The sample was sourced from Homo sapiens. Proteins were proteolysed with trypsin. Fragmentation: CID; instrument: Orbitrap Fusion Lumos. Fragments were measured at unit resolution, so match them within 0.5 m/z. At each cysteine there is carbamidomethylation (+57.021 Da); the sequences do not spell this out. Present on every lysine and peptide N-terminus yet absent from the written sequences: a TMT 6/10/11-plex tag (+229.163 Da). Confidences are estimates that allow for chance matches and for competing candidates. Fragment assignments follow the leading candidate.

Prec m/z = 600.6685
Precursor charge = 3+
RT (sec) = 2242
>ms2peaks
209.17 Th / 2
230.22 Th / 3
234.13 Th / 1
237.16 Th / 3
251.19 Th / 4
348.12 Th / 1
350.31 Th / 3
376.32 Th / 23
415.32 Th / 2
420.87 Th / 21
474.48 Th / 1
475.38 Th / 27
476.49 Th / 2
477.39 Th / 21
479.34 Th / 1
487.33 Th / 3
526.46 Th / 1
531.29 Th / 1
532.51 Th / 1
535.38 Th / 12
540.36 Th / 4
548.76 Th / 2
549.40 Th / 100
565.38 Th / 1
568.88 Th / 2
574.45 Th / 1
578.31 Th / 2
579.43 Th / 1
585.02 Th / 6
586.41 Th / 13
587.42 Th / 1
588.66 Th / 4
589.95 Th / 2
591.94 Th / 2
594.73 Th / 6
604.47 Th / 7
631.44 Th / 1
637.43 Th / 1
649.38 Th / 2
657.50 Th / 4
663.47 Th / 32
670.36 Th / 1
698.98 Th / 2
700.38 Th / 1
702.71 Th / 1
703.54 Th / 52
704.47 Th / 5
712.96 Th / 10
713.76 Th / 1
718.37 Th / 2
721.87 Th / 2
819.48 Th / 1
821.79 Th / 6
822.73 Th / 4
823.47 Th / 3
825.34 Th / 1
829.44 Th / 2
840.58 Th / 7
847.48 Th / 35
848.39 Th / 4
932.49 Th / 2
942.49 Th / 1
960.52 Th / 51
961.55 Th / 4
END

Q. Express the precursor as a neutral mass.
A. Using (m/z − 1.00728) × 3, the mass is 1798.984 Da.

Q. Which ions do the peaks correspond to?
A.
376.32  y1 +K
475.38  y2 +V
604.47  y3 +E
703.54  y4 +V
840.58  y5 +H
420.87  y5++
477.39  y6++ +I
657.50  y10++
487.33  b2 +QE
847.48  b6
960.52  b7 +I
549.40  b8++ +H
663.47  b10++ +VE
586.41  y3-H2O
823.47  y5-NH3
540.36  b8-H2O++
589.95  b9-H2O++
712.96  b11++ or y11-H2O++
594.73  precursor-H2O+++
476.49  y2 13C
587.42  y3-H2O 13C
704.47  y4 13C
848.39  b6 13C
961.55  b7 13C

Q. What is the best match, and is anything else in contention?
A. QESGSEIHVEVK (prob. 0.99)

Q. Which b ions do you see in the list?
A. b2, b6, b7, b8 and b10.

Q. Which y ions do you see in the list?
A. y1, y2, y3, y4, y5, y6 and y10.

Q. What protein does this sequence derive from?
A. Proliferation marker protein Ki-67 (MKI67, P46013), residues 561 to 572.

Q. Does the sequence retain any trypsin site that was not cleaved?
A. No.